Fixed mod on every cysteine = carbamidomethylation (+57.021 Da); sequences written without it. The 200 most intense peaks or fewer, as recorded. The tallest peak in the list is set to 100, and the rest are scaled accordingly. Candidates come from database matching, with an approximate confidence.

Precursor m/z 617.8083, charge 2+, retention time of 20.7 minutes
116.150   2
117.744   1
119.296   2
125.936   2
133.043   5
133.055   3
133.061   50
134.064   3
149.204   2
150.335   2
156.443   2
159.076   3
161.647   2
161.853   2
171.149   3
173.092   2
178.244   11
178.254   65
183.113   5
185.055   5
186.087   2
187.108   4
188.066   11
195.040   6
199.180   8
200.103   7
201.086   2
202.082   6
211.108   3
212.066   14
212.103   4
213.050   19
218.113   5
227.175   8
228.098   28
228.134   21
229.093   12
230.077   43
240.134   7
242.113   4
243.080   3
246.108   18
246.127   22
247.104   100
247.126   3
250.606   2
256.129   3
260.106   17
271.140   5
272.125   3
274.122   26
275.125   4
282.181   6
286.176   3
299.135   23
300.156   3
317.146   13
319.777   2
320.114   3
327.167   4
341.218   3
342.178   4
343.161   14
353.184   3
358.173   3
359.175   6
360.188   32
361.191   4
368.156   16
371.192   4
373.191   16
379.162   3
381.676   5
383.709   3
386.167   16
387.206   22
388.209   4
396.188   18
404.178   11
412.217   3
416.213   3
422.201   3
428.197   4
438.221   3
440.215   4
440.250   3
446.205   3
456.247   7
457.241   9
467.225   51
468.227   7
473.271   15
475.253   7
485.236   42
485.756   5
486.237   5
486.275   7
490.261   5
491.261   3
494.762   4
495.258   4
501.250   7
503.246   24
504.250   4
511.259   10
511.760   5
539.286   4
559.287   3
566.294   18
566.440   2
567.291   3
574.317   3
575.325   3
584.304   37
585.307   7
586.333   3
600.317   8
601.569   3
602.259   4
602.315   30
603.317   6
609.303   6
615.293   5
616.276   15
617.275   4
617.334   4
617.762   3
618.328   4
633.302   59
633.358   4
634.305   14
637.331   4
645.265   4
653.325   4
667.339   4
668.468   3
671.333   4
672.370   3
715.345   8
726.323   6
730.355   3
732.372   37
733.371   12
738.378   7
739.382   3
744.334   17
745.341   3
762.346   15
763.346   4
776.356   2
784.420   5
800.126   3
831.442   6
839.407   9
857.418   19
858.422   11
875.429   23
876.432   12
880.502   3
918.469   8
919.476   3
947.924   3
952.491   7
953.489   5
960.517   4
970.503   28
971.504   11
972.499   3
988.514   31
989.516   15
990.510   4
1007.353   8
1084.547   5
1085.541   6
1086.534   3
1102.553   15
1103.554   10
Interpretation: SGTASVVCLLNN (very strong, 99%)
Mods: only the fixed ones
Elemental formula: C50H87N15O19S
Explained intensity: 65%
Bond coverage: 9 of 11
Measured neutral mass: 1233.602 Da
Termini: one end was not made by the enzyme
Assignments: {"133.061": "y1", "247.104": "y2", "360.188": "y3", "473.271": "y4", "633.302": "y5", "732.372": "y6", "831.442": "y7", "918.469": "y8", "246.108": "b3", "317.146": "b4", "404.178": "b5", "503.246": "b6", "602.315": "b7", "762.346": "b8", "875.429": "b9", "988.514": "b10", "1102.553": "b11", "229.093": "y2-H2O", "230.077": "y2-NH3", "342.178": "y3-H2O", "343.161": "y3-NH3", "456.247": "y4-NH3", "715.345": "y6-NH3", "228.098": "b3-H2O", "299.135": "b4-H2O", "386.167": "b5-H2O", "485.236": "b6-H2O", "584.304": "b7-H2O", "744.334": "b8-H2O", "857.418": "b9-H2O", "970.503": "b10-H2O", "1084.547": "b11-H2O", "218.113": "a3", "475.253": "a6", "574.317": "a7", "960.517": "a10", "159.076": "int(GT)", "173.092": "int(TA)", "187.108": "int(SV)", "199.180": "int(LL-CO)", "227.175": "int(LL)", "228.134": "int(LN)", "246.127": "int(CL-CO)", "260.106": "int(VC)", "274.122": "int(CL)", "286.176": "int(SVV)", "341.218": "int(LLN)", "359.175": "int(VVC)", "373.191": "int(VCL)", "387.206": "int(CLL)", "446.205": "int(SVVC)", "486.275": "int(VCLL)", "501.250": "int(CLLN)", "133.043": "immonium C(cam)", "134.064": "y1 isotope", "275.125": "int(CL) isotope", "361.191": "y3 isotope", "388.209": "int(CLL) isotope", "486.237": "b6-H2O isotope", "504.250": "b6 isotope", "585.307": "b7-H2O isotope", "603.317": "b7 isotope", "634.305": "y5 isotope", "733.371": "y6 isotope", "745.341": "b8-H2O isotope", "763.346": "b8 isotope", "858.422": "b9-H2O isotope", "876.432": "b9 isotope", "919.476": "y8 isotope", "971.504": "b10-H2O isotope", "972.499": "b10-H2O 2nd isotope", "989.516": "b10 isotope", "1085.541": "b11-H2O isotope", "1103.554": "b11 isotope"}

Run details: The material is from Homo sapiens. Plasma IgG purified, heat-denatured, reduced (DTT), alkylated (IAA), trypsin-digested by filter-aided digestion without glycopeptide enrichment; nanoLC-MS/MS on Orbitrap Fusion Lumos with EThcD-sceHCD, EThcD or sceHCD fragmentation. The sample: run type: pooled QC. Protease used: trypsin. Data were collected with HCD fragmentation on Orbitrap Fusion Lumos.